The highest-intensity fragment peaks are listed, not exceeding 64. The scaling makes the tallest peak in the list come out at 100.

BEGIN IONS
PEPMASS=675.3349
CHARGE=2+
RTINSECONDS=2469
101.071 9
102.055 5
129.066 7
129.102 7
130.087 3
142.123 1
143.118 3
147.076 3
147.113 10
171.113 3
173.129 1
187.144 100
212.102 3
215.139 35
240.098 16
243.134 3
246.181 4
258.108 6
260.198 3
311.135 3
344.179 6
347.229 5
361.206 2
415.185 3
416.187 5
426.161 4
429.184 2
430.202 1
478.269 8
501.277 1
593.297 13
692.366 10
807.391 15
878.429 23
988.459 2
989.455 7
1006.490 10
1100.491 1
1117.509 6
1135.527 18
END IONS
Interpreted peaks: 147.113 (y1+ +K); 246.181 (y2+ +V); 347.229 (y3+ +T); 478.269 (y4+ +M); 593.297 (y5+ +D); 692.366 (y6+ +V); 807.391 (y7+ +D); 878.429 (y8+ +A); 1006.490 (y9+ +Q); 1135.527 (y10+ +E); 215.139 (b2+ +TL); 344.179 (b3+ +E); 129.102 (y1-H2O+); 130.087 (y1-NH3+); 989.455 (y9-NH3+); 1117.509 (y10-H2O+); 187.144 (a2+); 240.098 (int EQ-H2O); 243.134 (int LE); 258.108 (int EQ); 101.071 (imm. Q); 102.055 (imm. E)
Potential peptides:
1. TLEQADVDMTVK - 99%
Formula: C56H96N14O22S
Theoretical neutral mass: 1348.6544 Da
Share of listed intensity explained: 86%
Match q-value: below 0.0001
Neutral mass: 1348.655 Da

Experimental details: Sample: Microbacterium sp. Experimental condition: strain: HG3. Cleavage enzyme: trypsin. Mass spectrometer used: Q Exactive HF.